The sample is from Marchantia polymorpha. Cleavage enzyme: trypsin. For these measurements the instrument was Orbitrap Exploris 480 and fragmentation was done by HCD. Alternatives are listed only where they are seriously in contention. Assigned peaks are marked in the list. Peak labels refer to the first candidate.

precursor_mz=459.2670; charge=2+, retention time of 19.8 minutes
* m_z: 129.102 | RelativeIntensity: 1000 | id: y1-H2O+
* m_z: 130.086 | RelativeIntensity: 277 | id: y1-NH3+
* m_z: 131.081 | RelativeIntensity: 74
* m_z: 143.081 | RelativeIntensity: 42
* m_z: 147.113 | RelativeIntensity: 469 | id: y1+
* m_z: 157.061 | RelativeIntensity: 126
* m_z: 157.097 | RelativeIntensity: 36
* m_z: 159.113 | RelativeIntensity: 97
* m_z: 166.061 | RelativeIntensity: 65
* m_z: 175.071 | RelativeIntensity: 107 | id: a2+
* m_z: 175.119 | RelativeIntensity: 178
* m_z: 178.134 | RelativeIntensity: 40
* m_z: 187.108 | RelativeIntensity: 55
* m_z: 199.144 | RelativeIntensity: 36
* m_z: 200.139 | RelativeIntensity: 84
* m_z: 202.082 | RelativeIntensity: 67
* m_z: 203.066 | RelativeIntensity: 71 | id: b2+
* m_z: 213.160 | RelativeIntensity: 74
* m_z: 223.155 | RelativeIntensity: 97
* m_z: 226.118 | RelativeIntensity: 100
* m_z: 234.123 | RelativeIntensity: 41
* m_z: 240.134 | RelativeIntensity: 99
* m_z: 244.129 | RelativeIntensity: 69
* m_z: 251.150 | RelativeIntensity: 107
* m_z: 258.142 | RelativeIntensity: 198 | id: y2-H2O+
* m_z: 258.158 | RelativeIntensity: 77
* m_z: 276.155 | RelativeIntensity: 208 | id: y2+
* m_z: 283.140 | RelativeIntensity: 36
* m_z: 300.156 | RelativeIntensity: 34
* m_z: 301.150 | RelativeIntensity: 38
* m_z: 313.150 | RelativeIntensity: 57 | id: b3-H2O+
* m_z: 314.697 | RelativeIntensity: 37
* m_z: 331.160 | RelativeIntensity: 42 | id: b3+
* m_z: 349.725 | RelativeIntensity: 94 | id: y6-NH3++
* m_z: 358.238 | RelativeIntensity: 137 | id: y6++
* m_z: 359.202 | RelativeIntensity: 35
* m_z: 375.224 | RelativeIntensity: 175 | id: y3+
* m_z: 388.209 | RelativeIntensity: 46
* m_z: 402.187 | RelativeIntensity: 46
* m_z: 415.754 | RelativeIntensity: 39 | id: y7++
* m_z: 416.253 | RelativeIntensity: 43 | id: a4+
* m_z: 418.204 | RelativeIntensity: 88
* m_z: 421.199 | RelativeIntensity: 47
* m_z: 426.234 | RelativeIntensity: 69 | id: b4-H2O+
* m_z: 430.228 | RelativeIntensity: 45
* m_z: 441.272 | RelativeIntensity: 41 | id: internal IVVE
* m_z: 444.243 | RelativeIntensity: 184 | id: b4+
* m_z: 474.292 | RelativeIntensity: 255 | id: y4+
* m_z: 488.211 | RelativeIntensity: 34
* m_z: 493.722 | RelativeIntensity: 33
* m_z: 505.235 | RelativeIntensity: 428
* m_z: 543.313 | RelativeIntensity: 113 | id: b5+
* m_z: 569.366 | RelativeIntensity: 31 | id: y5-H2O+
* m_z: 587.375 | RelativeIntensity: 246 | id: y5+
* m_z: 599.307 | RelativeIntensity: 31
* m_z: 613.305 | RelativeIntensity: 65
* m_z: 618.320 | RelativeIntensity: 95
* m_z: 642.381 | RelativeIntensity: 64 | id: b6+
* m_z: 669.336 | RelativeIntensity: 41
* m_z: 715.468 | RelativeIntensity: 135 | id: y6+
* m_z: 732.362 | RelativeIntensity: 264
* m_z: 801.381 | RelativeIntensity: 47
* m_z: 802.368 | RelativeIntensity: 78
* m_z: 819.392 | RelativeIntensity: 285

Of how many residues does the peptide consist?
It contains 8 residues.

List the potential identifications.
SDKIVVEK 99%

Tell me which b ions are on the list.
b2, b3, b4, b5 and b6.

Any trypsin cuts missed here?
Cleavage was missed after K3, for a total of 1.

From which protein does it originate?
UDP-glucose 6-dehydrogenase (AXG93_115s1920, A0A176W7A5), residues 218 to 225 (shared; other genes: 1).

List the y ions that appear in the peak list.
y1, y2, y3, y4, y5, y6 and y7.